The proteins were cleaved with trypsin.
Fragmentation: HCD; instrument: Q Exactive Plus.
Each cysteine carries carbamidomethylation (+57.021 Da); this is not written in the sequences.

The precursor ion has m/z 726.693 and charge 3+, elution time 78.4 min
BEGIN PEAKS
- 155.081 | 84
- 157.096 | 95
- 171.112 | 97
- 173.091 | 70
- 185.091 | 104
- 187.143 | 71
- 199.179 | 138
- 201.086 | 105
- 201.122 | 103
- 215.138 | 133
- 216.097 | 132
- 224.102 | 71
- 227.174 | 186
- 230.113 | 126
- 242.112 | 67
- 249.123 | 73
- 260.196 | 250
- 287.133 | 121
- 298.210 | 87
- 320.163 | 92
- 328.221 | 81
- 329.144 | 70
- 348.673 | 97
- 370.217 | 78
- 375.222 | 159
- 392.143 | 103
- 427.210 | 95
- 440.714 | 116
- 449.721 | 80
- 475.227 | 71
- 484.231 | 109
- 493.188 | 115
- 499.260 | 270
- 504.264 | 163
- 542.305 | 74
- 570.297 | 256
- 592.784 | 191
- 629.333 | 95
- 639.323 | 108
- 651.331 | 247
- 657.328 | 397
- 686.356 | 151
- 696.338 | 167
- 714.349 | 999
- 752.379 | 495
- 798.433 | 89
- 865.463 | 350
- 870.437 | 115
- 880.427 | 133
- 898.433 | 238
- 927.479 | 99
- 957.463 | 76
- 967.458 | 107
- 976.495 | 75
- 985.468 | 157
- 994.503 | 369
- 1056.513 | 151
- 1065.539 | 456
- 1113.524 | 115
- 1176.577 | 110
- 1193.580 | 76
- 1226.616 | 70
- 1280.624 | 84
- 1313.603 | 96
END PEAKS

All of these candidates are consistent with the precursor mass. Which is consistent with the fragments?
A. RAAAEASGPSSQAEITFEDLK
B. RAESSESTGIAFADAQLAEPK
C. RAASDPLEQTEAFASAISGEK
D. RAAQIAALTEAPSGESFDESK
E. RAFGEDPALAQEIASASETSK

Pick A, RAAAEASGPSSQAEITFEDLK. Matches among the b and y ions: 20 for A, 0 for B, 0 for C, 0 for D and 1 for E.

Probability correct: 0.99
Annotated peaks:
260.196 y2
375.222 y3
504.264 y4
651.331 y5
752.379 y6
865.463 y7
994.503 y8
1065.539 y9
1280.624 y11
370.217 b4
499.260 b5
570.297 b6
657.328 b7
714.349 b8
898.433 b10
449.721 b10^2
985.468 b11
1113.524 b12
592.784 b13^2
1313.603 b14
976.495 y8-H2O
1176.577 y10-NH3
639.323 b7-H2O
320.163 b7-H2O^2
696.338 b8-H2O
348.673 b8-H2O^2
880.427 b10-H2O
440.714 b10-H2O^2
967.458 b11-H2O
484.231 b11-H2O^2
542.305 a6
629.333 a7
686.356 a8
870.437 a10
155.081 int. GP
157.096 int. PS-CO
173.091 int. AE-CO
185.091 int. PS
187.143 int. IT-CO
201.086 int. AE
215.138 int. IT
216.097 int. SQ
224.102 int. SGP-H2O
242.112 int. SGP
249.123 int. TF
287.133 int. SQA
329.144 int. QAE
392.143 int. FED
493.188 int. TFED